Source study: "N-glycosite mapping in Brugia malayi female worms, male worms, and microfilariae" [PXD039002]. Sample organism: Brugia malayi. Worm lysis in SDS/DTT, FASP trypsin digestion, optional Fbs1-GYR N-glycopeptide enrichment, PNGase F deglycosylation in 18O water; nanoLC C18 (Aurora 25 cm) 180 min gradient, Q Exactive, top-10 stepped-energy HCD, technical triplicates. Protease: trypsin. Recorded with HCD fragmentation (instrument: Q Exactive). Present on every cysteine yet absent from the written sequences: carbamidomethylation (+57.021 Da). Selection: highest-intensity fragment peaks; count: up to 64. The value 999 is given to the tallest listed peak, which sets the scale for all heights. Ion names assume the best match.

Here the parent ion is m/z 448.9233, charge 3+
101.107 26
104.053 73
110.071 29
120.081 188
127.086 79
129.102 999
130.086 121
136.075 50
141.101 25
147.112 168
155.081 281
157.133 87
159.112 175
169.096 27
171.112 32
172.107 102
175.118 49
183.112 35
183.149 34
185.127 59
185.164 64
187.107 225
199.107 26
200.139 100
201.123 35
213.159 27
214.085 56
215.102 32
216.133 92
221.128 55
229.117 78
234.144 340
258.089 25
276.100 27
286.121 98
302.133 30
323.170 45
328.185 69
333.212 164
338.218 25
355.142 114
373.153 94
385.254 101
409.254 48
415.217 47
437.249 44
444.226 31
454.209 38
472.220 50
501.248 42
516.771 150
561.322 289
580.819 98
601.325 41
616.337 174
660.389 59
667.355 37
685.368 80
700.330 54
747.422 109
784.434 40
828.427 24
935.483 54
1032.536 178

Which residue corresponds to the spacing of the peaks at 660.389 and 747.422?
Gap of 87.033 observed, consistent with residue mass 87.032 for serine (S).

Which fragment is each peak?
y1 +K (147.112), y2 +S (234.144), y3 +V (333.212), y5 +ID (561.322), y6 +V (660.389), y7 +S (747.422), y9 +GM (935.483), y10 +P (1032.536), y10++ (516.771), y11++ +K (580.819), y12++ +A (616.337), b2 +IA (185.127), b7 (685.368), b8 +V (784.434), y1-H2O (129.102), y1-NH3 (130.086), y2-H2O (216.133), b7-H2O (667.355), a2 (157.133), internal GMS-H2O (258.089), internal GMS (276.100), internal PGM (286.121), internal DVS (302.133), internal VID (328.185), internal PGMS (373.153), internal SVID (415.217), internal PGMSV (472.220), K immonium (101.107), M immonium (104.053)

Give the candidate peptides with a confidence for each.
#1 IAKPGMSVIDVSK (0.99)